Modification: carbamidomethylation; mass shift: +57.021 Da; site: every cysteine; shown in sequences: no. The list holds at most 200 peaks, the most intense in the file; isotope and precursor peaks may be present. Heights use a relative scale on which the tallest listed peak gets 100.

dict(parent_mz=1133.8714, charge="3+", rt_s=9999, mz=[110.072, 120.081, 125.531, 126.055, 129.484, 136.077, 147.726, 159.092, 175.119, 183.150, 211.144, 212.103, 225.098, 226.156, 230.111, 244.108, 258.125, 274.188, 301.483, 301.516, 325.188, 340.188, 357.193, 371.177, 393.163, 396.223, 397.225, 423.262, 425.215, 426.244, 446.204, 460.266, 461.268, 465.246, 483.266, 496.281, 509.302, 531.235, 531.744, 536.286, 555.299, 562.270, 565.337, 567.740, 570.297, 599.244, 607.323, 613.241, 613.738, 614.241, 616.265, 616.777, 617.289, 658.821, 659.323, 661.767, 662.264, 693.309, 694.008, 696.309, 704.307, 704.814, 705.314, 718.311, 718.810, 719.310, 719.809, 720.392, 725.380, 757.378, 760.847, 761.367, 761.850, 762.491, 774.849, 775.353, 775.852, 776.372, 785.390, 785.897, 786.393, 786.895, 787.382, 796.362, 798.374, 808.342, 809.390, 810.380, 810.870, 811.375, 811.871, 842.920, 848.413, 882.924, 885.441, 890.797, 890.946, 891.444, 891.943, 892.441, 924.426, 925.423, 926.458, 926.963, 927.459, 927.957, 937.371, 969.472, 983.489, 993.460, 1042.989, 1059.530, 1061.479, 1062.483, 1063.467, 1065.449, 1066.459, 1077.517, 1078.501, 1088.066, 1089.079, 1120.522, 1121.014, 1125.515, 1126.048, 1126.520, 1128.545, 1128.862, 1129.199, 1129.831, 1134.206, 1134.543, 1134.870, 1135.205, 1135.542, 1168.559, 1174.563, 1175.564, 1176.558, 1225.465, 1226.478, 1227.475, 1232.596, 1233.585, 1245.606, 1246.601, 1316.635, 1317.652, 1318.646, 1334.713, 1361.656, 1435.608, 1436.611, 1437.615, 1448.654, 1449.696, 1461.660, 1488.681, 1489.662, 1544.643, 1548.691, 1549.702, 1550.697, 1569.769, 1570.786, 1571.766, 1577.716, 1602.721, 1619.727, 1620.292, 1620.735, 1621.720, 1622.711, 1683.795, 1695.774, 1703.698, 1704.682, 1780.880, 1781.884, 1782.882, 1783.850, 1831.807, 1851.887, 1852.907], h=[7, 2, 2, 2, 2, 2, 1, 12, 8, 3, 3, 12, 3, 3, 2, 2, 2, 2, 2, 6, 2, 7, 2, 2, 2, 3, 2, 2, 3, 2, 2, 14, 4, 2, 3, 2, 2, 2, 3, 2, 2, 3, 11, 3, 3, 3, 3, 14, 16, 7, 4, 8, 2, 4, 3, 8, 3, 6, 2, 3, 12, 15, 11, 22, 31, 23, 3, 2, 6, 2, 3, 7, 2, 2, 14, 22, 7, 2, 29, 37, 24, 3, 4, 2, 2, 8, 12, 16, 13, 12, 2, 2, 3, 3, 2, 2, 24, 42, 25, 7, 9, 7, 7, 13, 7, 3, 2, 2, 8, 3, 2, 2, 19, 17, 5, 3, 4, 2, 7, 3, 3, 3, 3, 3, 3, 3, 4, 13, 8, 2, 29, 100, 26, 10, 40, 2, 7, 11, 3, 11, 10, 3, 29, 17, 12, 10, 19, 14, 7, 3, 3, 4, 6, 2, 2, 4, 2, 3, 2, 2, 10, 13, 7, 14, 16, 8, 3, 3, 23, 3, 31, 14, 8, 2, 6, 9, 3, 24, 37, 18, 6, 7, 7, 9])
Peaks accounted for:
175.12 y1 +R
274.19 y2 +V
460.27 y3 +W
809.39 y6 +YAD
924.43 y7 +D
1061.48 y8 +H
531.24 y8++
1174.56 y9 +I
1245.61 y10 +A
1316.64 y11 +A
658.82 y11++
1569.77 y14 +PGV
785.39 y14++
1683.80 y15 +N
1780.88 y16 +P
890.95 y16++
1851.89 y17 +A
926.46 y17++
1088.07 y20++ +PLL
225.10 b2 +HS
425.22 b4 +TV
562.27 b5 +H
693.31 b6 +M
808.34 b7 +D
937.37 b8 +E
1065.45 b9 +Q
1225.47 b10 +C
613.24 b10++
661.77 b11++ +P
1435.61 b12 +L
718.31 b12++
1548.69 b13 +L
774.85 b13++
1619.73 b14 +A
810.38 b14++
1602.72 b14-NH3
1461.66 b27-H2O++
183.15 internal-PL-CO
211.14 internal-PL
212.10 internal-PN
325.19 internal-PGVA
371.18 internal-CPL
396.22 internal-LAPN
465.25 internal-PNPGV
536.29 internal-PNPGVA
110.07 H immonium
136.08 Y immonium
159.09 W immonium
461.27 y3 iso1
613.74 b10++ iso1
614.24 b10++ iso2
659.32 y11++ iso1
662.26 b11++ iso1
718.81 b12++ iso1
719.31 b12++ iso2
719.81 b12++ iso3
775.35 b13++ iso1
775.85 b13++ iso2
785.90 y14++ iso1
786.39 y14++ iso2
786.90 y14++ iso3
891.44 y16++ iso1
891.94 y16++ iso2
892.44 y16++ iso3
925.42 y7 iso1
926.96 y17++ iso1
927.46 y17++ iso2
927.96 y17++ iso3
1062.48 y8 iso1
1066.46 b9 iso1
1226.48 b10 iso1
1227.48 b10 iso2
1246.60 y10 iso1
1436.61 b12 iso1
1437.62 b12 iso2
1549.70 b13 iso1
1550.70 b13 iso2
1620.74 b14 iso1
1781.88 y16 iso1
1782.88 y16 iso2
Leading candidate: HSTVHMDEQCPLLAPNPGVAAIHDYADWVR, probability 99%
Elemental formula: C149H223N43O45S2
Theoretical neutral mass: 3398.5925 Da
Share of listed intensity explained: 56%
Cleavages seen: 23 of 29
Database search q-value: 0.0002
Species: Gallus gallus
Precursor neutral mass: 3398.592 Da
Residues the ladder does not order: H1-S2, T3-V4, P17-V19, Y25-D27

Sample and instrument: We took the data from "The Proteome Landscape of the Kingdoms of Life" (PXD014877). Recorded for this sample: organism: Gallus gallus; fraction: high-pH fraction 7. Proteolysis was carried out with trypsin. The measurements used Q Exactive as the mass spectrometer and HCD for fragmentation.